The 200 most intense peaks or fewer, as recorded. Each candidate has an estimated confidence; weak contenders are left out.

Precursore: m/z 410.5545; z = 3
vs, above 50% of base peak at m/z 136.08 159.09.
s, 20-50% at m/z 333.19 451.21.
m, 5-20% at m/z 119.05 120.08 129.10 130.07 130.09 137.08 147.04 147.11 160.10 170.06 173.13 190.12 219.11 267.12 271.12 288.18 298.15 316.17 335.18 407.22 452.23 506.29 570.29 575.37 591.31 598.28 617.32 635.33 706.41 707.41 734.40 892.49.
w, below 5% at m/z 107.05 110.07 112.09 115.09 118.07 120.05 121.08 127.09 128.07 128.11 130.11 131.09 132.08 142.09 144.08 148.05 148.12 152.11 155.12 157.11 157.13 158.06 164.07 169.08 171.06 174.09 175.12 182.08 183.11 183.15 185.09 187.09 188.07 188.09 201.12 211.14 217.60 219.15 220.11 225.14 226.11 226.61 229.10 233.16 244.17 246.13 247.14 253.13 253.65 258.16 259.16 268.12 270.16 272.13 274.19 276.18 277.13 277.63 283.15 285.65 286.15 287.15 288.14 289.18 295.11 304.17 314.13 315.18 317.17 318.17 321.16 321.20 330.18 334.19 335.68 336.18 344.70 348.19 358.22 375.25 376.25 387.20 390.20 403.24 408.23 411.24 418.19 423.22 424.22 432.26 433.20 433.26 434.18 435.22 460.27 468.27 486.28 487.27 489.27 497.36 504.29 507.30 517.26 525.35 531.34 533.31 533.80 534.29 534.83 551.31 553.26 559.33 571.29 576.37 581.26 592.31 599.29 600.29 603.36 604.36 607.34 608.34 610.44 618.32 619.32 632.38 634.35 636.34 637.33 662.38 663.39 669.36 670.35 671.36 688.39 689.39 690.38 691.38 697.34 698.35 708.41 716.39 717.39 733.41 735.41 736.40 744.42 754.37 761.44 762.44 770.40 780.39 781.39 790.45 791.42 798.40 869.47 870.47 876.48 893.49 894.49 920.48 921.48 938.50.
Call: YMRFVTVWK
How sure: high
PTMs: none | Elemental formula: C60H88N14O12S | Monoisotopic mass: 1228.6427 Da | Mass error: -0.8 ppm | Intensity explained: 52% | Observed mass: 1228.642 Da
Fragment matches: 112.09 R-NH3 immonium; 120.08 F immonium; 121.08 F immonium 13C; 129.10 y1-H2O; 130.09 y1-NH3; 130.11 y1-H2O 13C; 131.09 y1-NH3 13C; 136.08 Y immonium; 137.08 Y immonium 13C; 147.11 y1; 148.12 y1 13C; 159.09 W immonium; 160.10 W immonium 13C; 173.13 int(VT-CO); 183.11 int(VT-H2O); 201.12 int(VT); 217.60 b3-NH3(2+); 219.15 int(FV-CO); 226.11 b3(2+); 226.61 b3(2+) 13C; 247.14 int(FV); 258.16 int(VW-CO); 267.12 a2; 268.12 a2 13C; 276.18 int(RF-CO); 286.15 int(VW); 295.11 b2; 304.17 int(RF); 315.18 y2-H2O; 316.17 y2-NH3; 317.17 y2-NH3 13C; 330.18 int(FVT-H2O); 333.19 y2; 334.19 y2 13C; 348.19 int(FVT); 387.20 int(TVW); 423.22 a3; 432.26 y3; 433.20 b3-H2O; 433.26 y3 13C; 434.18 b3-NH3; 435.22 int(MRF); 451.21 b3; 468.27 y7(2+); 504.29 int(RFVT); 533.31 y4; 533.80 y8(2+); 570.29 a4; 571.29 a4 13C; 581.26 b4-NH3; 598.28 b4; 599.29 b4 13C; 632.38 y5; 669.36 a5; 697.34 b5; 698.35 b5 13C; 770.40 a6; 780.39 b6-H2O; 781.39 b6-H2O 13C; 798.40 b6

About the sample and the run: Sample conditions: run type: standard. Ion dissociation was performed by HCD. Material: synthetic peptides.